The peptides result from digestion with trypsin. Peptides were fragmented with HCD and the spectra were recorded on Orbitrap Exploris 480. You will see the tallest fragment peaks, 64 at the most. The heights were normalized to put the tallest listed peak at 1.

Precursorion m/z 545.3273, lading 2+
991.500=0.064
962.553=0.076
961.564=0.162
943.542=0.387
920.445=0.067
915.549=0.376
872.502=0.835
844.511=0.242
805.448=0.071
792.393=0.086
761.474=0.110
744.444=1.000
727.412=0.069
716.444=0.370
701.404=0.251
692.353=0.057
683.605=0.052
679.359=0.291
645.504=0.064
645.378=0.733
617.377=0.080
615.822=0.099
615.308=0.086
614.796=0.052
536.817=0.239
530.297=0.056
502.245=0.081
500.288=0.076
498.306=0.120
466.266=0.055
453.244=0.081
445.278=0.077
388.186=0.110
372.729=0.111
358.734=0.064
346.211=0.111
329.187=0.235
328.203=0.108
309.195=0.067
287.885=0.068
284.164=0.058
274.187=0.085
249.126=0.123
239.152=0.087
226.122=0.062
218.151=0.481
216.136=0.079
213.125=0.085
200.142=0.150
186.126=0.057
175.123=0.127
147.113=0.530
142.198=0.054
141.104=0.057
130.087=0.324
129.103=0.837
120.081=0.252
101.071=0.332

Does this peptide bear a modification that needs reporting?
The answer is no.

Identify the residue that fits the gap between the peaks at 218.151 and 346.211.
Observed 128.060, residue mass 128.059, matched to glutamine (Q).

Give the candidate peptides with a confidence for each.
VRELFVQAK
ID confidence: confident, 99%

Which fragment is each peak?
101.071,Q immonium
120.081,F immonium
129.103,y1-18
130.087,y1-17
147.113,y1
200.142,y2-18
218.151,y2
239.152,b2-17
329.187,y3-17
346.211,y3
372.729,b6^2
445.278,y4
498.306,b4
536.817,p-17^2
617.377,a5
645.378,b5
716.444,a6
727.412,b6-17
744.444,b6
844.511,a7
872.502,b7
915.549,a8
943.542,b8